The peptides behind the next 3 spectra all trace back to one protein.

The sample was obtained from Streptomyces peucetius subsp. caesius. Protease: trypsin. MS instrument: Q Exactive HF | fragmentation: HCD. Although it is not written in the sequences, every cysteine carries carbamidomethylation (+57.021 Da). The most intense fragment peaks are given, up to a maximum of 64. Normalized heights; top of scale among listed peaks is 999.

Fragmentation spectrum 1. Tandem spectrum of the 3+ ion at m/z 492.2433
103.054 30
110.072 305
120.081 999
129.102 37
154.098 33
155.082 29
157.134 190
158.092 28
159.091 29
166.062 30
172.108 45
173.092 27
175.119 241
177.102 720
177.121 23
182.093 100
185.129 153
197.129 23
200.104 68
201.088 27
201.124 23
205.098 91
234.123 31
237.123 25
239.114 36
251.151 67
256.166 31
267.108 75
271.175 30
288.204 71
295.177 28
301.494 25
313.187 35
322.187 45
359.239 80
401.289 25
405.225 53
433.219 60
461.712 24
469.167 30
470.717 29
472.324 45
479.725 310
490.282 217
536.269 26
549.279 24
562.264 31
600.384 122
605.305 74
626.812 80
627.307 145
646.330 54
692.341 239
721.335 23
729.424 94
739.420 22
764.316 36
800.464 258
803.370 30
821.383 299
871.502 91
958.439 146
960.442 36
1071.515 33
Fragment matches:
y1 +R: 175.119
y2 +L: 288.204
y3 +A: 359.239
y4 +M: 490.282
y5 +D: 605.305
y6 +S: 692.341
y7 +E: 821.383
y8 +H: 958.439
y8++: 479.725
y9 +I: 1071.515
y9++: 536.269
b2 +GF: 205.098
y1-NH3: 158.092
y2-NH3: 271.175
y7-H2O: 803.370
y8-H2O++: 470.717
y11-H2O++: 626.812
y11-NH3++: 627.307
a2: 177.102
internal-AI-CO: 157.134
internal-QA-CO: 172.108
internal-AI: 185.129
internal-QA: 200.104
internal-HE-CO: 239.114
internal-IH: 251.151
internal-HE: 267.108
internal-QAI: 313.187
internal-AIH: 322.187
internal-HESD: 469.167
imm(H): 110.072
imm(F): 120.081
Peptide: GFQAIHESDMALR
Conf.: 99%
Alternative assignments: none close

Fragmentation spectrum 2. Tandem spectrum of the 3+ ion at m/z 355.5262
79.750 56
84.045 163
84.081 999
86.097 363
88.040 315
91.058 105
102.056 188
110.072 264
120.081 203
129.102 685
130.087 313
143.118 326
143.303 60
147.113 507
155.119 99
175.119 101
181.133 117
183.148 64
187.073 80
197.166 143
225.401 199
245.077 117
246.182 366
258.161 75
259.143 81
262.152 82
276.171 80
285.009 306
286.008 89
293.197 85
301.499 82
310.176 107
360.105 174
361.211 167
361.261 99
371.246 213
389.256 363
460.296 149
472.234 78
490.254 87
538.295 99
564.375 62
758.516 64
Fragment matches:
y1 +K: 147.113
y2 +V: 246.182
y3 +D: 361.211
y4 +E: 490.254
b2 +KF: 276.171
b3 +I: 389.256
b4 +A: 460.296
y1-H2O: 129.102
y1-NH3: 130.087
y4-H2O: 472.234
b2-H2O: 258.161
b2-NH3: 259.143
b3-H2O: 371.246
a3: 361.261
internal-DED: 360.105
imm(E-H2O): 84.045
imm(K-NH3): 84.081
imm(L/I): 86.097
imm(D): 88.040
imm(E): 102.056
imm(F): 120.081
Peptide: KFIADEDVK
Conf.: 99%
Alternative assignments: none close

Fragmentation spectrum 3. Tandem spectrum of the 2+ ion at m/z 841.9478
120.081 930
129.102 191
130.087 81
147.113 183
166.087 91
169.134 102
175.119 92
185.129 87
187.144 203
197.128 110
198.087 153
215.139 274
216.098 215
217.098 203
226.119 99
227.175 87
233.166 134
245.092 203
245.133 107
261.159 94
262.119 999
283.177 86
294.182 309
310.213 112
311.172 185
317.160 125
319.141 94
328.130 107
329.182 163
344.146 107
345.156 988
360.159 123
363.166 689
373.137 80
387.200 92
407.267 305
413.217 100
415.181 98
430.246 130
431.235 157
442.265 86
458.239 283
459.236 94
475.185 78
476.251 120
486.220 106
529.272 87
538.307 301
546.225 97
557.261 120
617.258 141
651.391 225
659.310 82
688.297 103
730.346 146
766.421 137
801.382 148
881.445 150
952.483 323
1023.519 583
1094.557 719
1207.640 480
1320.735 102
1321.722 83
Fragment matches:
y1 +K: 147.113
y2 +F: 294.182
y3 +L: 407.267
y4 +M: 538.307
y5 +L: 651.391
y6 +D: 766.421
y7 +D: 881.445
y8 +A: 952.483
y9 +A: 1023.519
y10 +A: 1094.557
y11 +L: 1207.640
y12 +L: 1320.735
b2 +FN: 262.119
b3 +T: 363.166
b4 +L: 476.251
y1-H2O: 129.102
y1-NH3: 130.087
b2-NH3: 245.092
b3-H2O: 345.156
b4-H2O: 458.239
internal-LA: 185.129
internal-TL-CO: 187.144
internal-TL-H2O: 197.128
internal-NT-H2O: 198.087
internal-TL: 215.139
internal-NT: 216.098
internal-LL: 227.175
internal-LF-CO: 233.166
internal-LM: 245.133
internal-LF: 261.159
internal-NTL-H2O: 311.172
internal-NTL: 329.182
internal-DDL: 344.146
internal-DLM: 360.159
internal-AADD: 373.137
internal-ADDL: 415.181
internal-NTLL: 442.265
internal-DDLM: 475.185
imm(F): 120.081
Peptide: FNTLLAAADDLMLFK
Conf.: 99%
Alternative assignments: none close

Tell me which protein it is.
Glutamine synthetase (glnA, A0ABY6I4A8).

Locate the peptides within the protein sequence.
KFIADEDVK (10-18), GFQAIHESDMALR (56-68), FNTLLAAADDLMLFK (223-237).

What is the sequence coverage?
Out of 469 residues, 37; that is 8%.